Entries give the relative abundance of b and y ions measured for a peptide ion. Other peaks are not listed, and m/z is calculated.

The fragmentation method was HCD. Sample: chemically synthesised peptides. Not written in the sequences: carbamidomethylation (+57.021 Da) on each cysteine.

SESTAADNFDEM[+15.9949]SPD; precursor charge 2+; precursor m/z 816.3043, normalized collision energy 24
(134.045,1) = y(1);
(217.082,7) = b(2);
(231.098,100) = y(2);
(304.114,4) = b(3);
(318.130,25) = y(3);
(405.162,2) = b(4);
(465.165,5) = y(4);
(476.199,5) = b(5);
(547.236,6) = b(6);
(594.208,3) = y(5);
(662.263,5) = b(7);
(709.234,7) = y(6);
(776.306,4) = b(8);
(856.303,6) = y(7);
(923.374,6) = b(9);
(970.346,4) = y(8);
(1038.401,3) = b(10);
(1085.373,5) = y(9);
(1156.410,5) = y(10);
(1167.444,3) = b(11);
(1227.447,3) = y(11);
(1314.479,3) = b(12);
(1328.495,1) = y(12);
(1401.511,10) = b(13)

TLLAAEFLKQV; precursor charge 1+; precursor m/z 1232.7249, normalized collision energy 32
(328.223,47) = b(3);
(374.240,56) = y(3);
(399.260,28) = b(4);
(470.297,34) = b(5);
(599.340,100) = b(6);
(746.408,71) = b(7);
(859.492,34) = b(8);
(1115.646,80) = b(10)

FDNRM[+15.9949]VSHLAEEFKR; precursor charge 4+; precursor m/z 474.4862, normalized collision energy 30
(152.111,1) = y(2)++;
(175.119,32) = y(1);
(225.645,99) = y(3)++;
(263.103,16) = b(2);
(267.127,4) = b(4)++;
(290.166,7) = y(4)++;
(303.214,32) = y(2);
(335.152,2) = b(8)+++;
(340.645,12) = b(5)++;
(343.854,19) = y(8)+++;
(354.687,5) = y(5)++;
(372.865,10) = y(9)+++;
(390.206,22) = y(6)++;
(396.526,3) = b(10)+++;
(405.888,1) = y(10)+++;
(433.695,8) = b(7)++;
(439.540,4) = b(11)+++;
(446.748,45) = y(7)++;
(450.282,31) = y(3);
(454.899,1) = y(11)+++;
(502.224,30) = b(8)++;
(506.933,3) = y(12)+++;
(515.277,56) = y(8)++;
(533.247,3) = b(4);
(544.947,53) = y(13)+++;
(558.793,33) = y(9)++;
(579.325,20) = y(4);
(583.290,100) = y(14)+++;
(594.285,14) = b(10)++;
(608.328,5) = y(10)++;
(658.806,18) = b(11)++;
(680.282,4) = b(5);
(681.845,2) = y(11)++;
(708.367,23) = y(5);
(723.328,15) = b(12)++;
(779.405,42) = y(6);
(866.383,5) = b(7);
(892.489,16) = y(7);
(1003.441,2) = b(8);
(1029.548,1) = y(8);
(1116.580,1) = y(9)

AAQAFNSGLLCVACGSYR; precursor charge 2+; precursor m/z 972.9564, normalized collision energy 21
(143.081,3) = b(2);
(175.119,14) = y(1);
(271.140,39) = b(3);
(338.182,17) = y(2);
(342.177,47) = b(4);
(425.214,9) = y(3);
(482.236,44) = y(4);
(489.246,47) = b(5);
(603.289,28) = b(6);
(642.266,62) = y(5);
(690.321,30) = b(7);
(713.304,100) = y(6);
(728.837,4) = y(13)++;
(747.342,10) = b(8);
(802.371,12) = y(14)++;
(812.372,44) = y(7);
(837.890,17) = y(15)++;
(860.426,39) = b(9);
(901.919,48) = y(16)++;
(937.438,6) = y(17)++;
(1085.487,89) = y(9);
(1133.541,15) = b(11);
(1198.571,22) = y(10);
(1232.609,27) = b(12);
(1255.592,67) = y(11);
(1303.646,25) = b(13);
(1342.624,61) = y(12);
(1456.667,71) = y(13);
(1463.677,13) = b(14);
(1520.698,5) = b(15);
(1603.736,37) = y(14);
(1607.730,7) = b(16);
(1674.773,20) = y(15);
(1770.794,4) = b(17)

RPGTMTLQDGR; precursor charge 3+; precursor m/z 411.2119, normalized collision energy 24
(175.119,4) = y(1);
(232.140,35) = y(2);
(238.117,4) = y(4)++;
(254.161,4) = b(2);
(294.659,8) = y(5)++;
(322.663,11) = b(6)++;
(347.167,35) = y(3);
(379.205,6) = b(7)++;
(410.703,15) = y(7)++;
(412.230,23) = b(4);
(475.226,100) = y(4);
(543.271,30) = b(5);
(588.310,31) = y(5);
(644.318,58) = b(6);
(689.358,18) = y(6);
(757.403,9) = b(7)

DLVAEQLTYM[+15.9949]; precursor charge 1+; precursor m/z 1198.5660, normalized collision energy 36
(166.053,51) = y(1);
(229.118,70) = b(2);
(328.187,100) = b(3);
(329.117,51) = y(2);
(399.224,57) = b(4);
(430.164,20) = y(3);
(528.266,45) = b(5);
(543.248,16) = y(4);
(656.325,27) = b(6);
(671.307,4) = y(5);
(769.409,20) = b(7);
(870.457,4) = b(8)

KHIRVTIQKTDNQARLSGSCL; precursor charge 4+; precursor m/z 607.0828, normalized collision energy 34
(132.102,96) = y(1);
(212.143,2) = b(5)+++;
(266.161,9) = b(2);
(292.133,42) = y(2);
(326.207,37) = b(8)+++;
(368.235,8) = b(6)++;
(379.245,4) = b(3);
(424.777,20) = b(7)++;
(440.930,3) = b(11)+++;
(488.806,43) = b(8)++;
(535.346,4) = b(4);
(552.854,29) = b(9)++;
(597.343,18) = b(15)+++;
(603.378,18) = b(10)++;
(635.038,5) = b(16)+++;
(660.891,18) = b(11)++;
(664.048,18) = b(17)+++;
(683.055,38) = b(18)+++;
(712.066,100) = b(19)+++;
(717.912,8) = b(12)++;
(720.723,5) = y(19)+++;
(725.359,3) = y(13)++;
(765.410,17) = b(20)+++;
(766.410,15) = y(20)+++;
(845.931,6) = y(15)++;
(848.547,17) = b(7);
(863.440,6) = y(8);
(976.605,20) = b(8);
(1024.080,8) = b(18)++;
(1067.596,4) = b(19)++;
(1220.569,3) = y(11)

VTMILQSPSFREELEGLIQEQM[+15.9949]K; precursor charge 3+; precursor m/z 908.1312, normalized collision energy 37
(147.113,32) = y(1);
(201.123,100) = b(2);
(294.148,81) = y(2);
(332.164,84) = b(3);
(340.158,4) = y(5)++;
(422.207,24) = y(3);
(445.248,53) = b(4);
(551.249,44) = y(4);
(558.332,8) = b(5);
(679.308,35) = y(5);
(792.392,23) = y(6);
(905.476,6) = y(7);
(962.498,22) = y(8);
(975.485,20) = y(16)++;
(1019.002,26) = y(17)++;
(1083.031,7) = y(18)++;
(1091.540,9) = y(9);
(1139.573,11) = y(19)++;
(1288.640,8) = b(22)++